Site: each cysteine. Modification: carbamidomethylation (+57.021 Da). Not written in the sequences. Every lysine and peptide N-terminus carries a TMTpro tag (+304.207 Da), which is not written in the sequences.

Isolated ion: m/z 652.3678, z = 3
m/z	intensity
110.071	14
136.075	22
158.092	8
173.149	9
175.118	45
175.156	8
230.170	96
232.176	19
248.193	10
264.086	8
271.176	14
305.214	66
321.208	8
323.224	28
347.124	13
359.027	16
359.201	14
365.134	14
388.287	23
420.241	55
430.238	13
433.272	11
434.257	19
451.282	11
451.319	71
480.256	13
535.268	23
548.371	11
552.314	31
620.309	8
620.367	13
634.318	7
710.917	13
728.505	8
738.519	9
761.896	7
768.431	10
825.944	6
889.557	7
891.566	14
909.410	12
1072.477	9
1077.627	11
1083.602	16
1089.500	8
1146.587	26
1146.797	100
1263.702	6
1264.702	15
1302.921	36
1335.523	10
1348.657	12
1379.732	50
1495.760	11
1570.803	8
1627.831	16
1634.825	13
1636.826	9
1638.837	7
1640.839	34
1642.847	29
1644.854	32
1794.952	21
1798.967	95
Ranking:
1. N(+0.98)DTSGEYKK, probability 99%
Precursor error: -0.7 ppm | Intensity explained: 20% | Bonds covered: 5 of 8 | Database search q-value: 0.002 | Precursor neutral mass: 1954.082 Da
Peak assignments:
imm(Y) 136.075
cleaved tag 305.214
b1 420.241
y1 451.319
b2 535.268
y7++ 710.917
y8++ 768.431
b6 909.410
b7 1072.477

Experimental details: The sample under study is from Mus musculus. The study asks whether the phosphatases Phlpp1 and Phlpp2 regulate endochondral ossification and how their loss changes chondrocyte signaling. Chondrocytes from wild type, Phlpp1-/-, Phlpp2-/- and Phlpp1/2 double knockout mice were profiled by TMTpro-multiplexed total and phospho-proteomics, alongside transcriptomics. The sample: material: chondrocytes; extract: total protein (unenriched); fraction: 11. Digestion enzyme: trypsin. Which instrument? Orbitrap Fusion Lumos.